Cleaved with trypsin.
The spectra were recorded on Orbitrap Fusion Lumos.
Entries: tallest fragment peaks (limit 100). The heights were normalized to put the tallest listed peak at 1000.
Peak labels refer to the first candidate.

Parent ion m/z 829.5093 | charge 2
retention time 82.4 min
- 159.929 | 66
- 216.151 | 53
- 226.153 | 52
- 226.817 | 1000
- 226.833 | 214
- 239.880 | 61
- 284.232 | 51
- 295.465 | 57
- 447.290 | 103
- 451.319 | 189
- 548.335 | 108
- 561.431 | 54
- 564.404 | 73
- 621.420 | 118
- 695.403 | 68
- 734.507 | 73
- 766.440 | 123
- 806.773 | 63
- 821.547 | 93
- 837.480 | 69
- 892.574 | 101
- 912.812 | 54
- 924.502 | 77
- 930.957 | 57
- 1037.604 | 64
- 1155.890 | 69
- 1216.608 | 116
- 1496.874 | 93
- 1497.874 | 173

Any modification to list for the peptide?
Yes, the peptide has a TMTpro tag on the N-terminus and a TMTpro tag on K11.

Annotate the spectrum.
451.319: y1 +K(+304.21)
564.404: y2 +L
621.420: y3 +G
734.507: y4 +L
821.547: y5 +S
892.574: y6 +A
447.290: b2 +(+304.21)-AA
548.335: b3 +T
695.403: b4 +F
766.440: b5 +A
837.480: b6 +A
924.502: b7 +S
1037.604: b8 +L

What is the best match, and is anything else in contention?
(+304.21)-AATFAASLGLK(+304.21) 99%